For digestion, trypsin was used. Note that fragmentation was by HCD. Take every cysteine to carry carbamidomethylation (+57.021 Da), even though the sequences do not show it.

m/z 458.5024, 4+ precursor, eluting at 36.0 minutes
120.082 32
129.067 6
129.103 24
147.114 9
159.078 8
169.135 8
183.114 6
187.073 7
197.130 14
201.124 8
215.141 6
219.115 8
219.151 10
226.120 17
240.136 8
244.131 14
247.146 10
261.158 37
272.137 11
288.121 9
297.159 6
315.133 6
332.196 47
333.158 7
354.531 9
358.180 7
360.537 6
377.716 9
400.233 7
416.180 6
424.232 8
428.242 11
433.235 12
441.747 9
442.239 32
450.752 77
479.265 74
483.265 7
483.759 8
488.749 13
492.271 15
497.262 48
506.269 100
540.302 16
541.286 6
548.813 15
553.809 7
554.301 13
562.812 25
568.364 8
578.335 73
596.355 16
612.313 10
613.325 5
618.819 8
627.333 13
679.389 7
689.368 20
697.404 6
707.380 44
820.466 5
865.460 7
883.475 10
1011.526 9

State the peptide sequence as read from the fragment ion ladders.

Precursor at m/z 458.5024 and 4+, hence neutral mass 1829.980 Da.

In the y series, reading runs from the C-terminus and begins at water plus a proton (19.018):
y1 147.114: +128.096 = K
y2 261.158: +114.044 = N
y3 332.196: +71.038 = A
y4 479.265: +147.069 = F
y5 578.335: +99.070 = V
y6 707.380: +129.045 = E
y7 820.466: +113.086 = L/I
From the last y ion to the intact peptide (MH+): 1010.52 = a gap that this step does not resolve

b ladder, starting at 1.007 for a proton, read from the N-terminus:
b2 272.137: +271.130 = a gap that fits D + R (order open)
b3 400.233: +128.096 = K
b5 596.355: +196.122 = a gap that fits P + V (order open)
b6 697.404: +101.049 = T
b? 883.475: +186.071 = a gap that fits W, or A + D, or E + G (order open)
b? 1011.526: +128.051 = Q

These steps get as far as <271.130>K<196.122>T<186.071>QLEVFANK, leaving the gaps open. I and L are not distinguished.

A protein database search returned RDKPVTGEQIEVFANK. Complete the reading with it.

271.130 Da is RD, whose residues add up to 271.128.
196.122 Da is PV, whose residues add up to 196.121.
186.071 Da is GE, whose residues add up to 186.064.
The whole peptide comes to 1829.964 Da, against 1829.980 measured.

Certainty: 0.99
Matched peaks: F immonium (120.082), y1-H2O (129.103), y1 (147.114), TG internal (159.078), PV-CO internal (169.135), VT-H2O internal (183.114), GE internal (187.073), PV internal (197.130), VT internal (201.124), FA internal (219.115), VF-CO internal (219.151), y4^2 (240.136), y2-NH3 (244.131), VF internal (247.146), y2 (261.158), b2 (272.137), TGE internal (288.121), GEQ internal (315.133), y3 (332.196), FAN internal (333.158), b7^2 (377.716), b3 (400.233), TGEQ internal (416.180), b8-H2O^2 (433.235), b8^2 (442.239), y4 (479.265), b9-H2O^2 (497.262), b9^2 (506.269), b10-H2O^2 (553.809), b10-NH3^2 (554.301), b10^2 (562.812), a5 (568.364), y5 (578.335), b5 (596.355), b11-NH3^2 (618.819), b11^2 (627.333), b6-H2O (679.389), y6-H2O (689.368), b6 (697.404), y6 (707.380), y7 (820.466), b8-H2O (865.460), b8 (883.475), b9 (1011.526)